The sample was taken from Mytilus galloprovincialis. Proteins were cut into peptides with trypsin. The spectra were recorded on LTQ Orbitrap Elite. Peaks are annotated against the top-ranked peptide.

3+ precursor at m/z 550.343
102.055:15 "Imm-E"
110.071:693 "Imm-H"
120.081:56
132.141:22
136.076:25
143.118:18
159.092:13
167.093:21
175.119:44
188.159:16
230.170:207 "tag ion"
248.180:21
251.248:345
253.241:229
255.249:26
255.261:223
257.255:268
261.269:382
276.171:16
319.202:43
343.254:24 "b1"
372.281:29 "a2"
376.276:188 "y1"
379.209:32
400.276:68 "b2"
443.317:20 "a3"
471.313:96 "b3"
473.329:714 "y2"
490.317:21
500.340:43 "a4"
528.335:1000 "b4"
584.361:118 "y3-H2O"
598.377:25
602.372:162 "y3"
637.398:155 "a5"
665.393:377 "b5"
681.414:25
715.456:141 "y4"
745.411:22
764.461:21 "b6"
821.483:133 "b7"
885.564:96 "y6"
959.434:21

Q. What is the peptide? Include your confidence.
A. (tmt)-LGAGHVGIIEPK(tmt)
Estimated confidence: 99%
Also possible: n/a

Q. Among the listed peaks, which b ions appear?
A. b1, b2, b3, b4, b5, b6 and b7.

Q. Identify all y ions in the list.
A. y1, y2, y3, y4 and y6.